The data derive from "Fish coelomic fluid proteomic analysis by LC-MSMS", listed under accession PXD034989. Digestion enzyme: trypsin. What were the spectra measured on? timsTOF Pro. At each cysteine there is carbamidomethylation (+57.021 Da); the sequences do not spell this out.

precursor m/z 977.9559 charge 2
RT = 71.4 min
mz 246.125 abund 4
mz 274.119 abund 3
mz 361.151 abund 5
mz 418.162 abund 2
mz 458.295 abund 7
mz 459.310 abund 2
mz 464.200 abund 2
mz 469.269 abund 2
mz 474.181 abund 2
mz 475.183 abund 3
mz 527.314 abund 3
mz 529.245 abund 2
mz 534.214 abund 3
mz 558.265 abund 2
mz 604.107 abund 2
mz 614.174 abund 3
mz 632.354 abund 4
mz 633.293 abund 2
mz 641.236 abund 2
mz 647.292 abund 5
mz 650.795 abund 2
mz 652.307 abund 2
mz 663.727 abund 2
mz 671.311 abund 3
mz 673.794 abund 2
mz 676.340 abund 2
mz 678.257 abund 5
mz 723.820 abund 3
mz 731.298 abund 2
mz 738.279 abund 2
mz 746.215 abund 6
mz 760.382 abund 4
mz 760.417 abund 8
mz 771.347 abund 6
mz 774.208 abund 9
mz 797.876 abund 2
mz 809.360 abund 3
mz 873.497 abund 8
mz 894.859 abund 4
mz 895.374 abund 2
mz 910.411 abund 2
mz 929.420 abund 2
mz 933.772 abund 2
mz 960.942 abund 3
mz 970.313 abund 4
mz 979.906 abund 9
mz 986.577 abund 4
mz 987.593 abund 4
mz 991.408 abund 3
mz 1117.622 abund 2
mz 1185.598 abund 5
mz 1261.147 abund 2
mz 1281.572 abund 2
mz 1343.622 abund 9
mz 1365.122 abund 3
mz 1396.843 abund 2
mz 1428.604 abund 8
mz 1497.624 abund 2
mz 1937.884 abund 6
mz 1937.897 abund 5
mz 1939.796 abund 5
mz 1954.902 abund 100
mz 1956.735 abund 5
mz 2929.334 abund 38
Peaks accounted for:
y4	458.295
y6	632.354
y7	760.417
y8	873.497
y9	986.577
y10	1117.622
y14^2	797.876
b2	274.119
b3	361.151
b6	678.257
b13	1497.624
y5-18	527.314
b4-18	474.181
a2	246.125
precursor	1954.902
Ranking:
* CISMADCMILQSSPTIK	0.99
Modified residues: only the fixed ones | Formula: C80H139N21O27S4 | Matched intensity: 44% | Neutral mass: 1953.897 Da | Order not shown by the fragments: C1-I2, M4-D6, P14-K17